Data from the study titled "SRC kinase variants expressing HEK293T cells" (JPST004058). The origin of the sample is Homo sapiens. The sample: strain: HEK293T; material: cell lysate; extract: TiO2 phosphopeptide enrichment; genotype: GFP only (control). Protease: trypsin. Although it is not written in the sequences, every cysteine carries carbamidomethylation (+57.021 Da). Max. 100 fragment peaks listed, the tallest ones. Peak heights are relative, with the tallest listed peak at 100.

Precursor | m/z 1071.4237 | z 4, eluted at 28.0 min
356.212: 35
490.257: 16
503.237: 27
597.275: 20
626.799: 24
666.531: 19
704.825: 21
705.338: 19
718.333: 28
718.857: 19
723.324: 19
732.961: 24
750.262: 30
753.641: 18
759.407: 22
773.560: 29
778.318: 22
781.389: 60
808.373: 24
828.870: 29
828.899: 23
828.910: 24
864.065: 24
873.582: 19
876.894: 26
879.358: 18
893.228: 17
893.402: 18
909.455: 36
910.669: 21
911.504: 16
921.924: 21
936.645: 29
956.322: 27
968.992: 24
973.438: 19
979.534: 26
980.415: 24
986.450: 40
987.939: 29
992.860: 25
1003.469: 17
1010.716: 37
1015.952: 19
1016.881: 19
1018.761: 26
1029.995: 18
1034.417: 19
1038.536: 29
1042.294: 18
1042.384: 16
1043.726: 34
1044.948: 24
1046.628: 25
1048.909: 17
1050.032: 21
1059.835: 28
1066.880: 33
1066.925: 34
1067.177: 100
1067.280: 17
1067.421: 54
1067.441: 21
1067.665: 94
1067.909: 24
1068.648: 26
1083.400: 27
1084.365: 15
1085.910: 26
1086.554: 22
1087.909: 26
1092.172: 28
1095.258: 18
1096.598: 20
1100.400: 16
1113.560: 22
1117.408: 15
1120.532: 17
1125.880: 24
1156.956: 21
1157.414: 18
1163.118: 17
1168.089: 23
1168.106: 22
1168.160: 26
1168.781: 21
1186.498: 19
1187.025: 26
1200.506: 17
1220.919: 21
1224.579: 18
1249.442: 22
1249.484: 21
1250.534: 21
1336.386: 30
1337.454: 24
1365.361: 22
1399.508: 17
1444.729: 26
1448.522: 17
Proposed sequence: unassigned
Precursor neutral mass: 4281.666 Da